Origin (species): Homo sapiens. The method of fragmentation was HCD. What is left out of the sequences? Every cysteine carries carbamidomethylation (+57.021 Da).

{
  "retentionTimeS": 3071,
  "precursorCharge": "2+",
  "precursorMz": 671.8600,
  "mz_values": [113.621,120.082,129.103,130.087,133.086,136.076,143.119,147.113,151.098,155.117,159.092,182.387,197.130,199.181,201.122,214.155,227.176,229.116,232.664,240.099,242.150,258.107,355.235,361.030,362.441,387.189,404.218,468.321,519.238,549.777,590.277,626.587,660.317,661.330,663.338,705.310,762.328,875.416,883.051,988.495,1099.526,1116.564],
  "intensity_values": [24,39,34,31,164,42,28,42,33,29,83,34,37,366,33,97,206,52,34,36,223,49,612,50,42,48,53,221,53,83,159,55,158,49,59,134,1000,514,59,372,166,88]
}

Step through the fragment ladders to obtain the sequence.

The 2+ precursor ion, m/z 671.8600, has neutral mass 1341.705 Da.

From the C-terminus, the y series, with water plus one proton (19.018) as its origin:
y1 147.113: +128.095 = K
y3 404.218: +257.105 = a gap that fits A + W, or E + Q (order open)
y4 519.238: +115.020 = D
y5 590.277: +71.039 = A
y6 705.310: +115.033 = D
y7 762.328: +57.018 = G
y8 875.416: +113.088 = L/I
y9 988.495: +113.079 = L/I
y10 1116.564: +128.069 = Q
Taking the last y ion from MH+ leaves 226.15 = a mass that would fit L/I + L/I

b ions read from the N-terminal end; the starting point is a proton (1.007):
b2 227.176: +226.169 = a mass that would fit L/I + L/I
b3 355.235: +128.059 = Q
b4 468.321: +113.086 = L/I

These steps get as far as [gap 226.169]QLLGDAD[gap 257.105]K, leaving the gaps open. Each L may be isoleucine.

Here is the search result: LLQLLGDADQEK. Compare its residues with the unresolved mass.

- LL: calculated 226.168, observed 226.169
- QE: calculated 257.101, observed 257.105
Total: 1341.714 Da calculated, 1341.705 Da from the precursor.

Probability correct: 90%
Interpreted peaks: 762.33: y7 | 355.24: b3 | 875.42: y8 | 988.50: y9 | 199.18: a2 | 242.15: internal LQ | 468.32: b4 | 227.18: b2 | 1099.53: y10-NH3 | 590.28: y5 | 705.31: y6 | 214.16: internal LQ-CO | 1116.56: y10 | 549.78: y10-H2O 2+ | 663.34: prec-NH3 2+ | 404.22: y3 | 519.24: y4 | 258.11: internal QE | 387.19: y3-NH3 | 147.11: y1 | 240.10: internal QE-H2O | 129.10: y1-H2O | 130.09: y1-NH3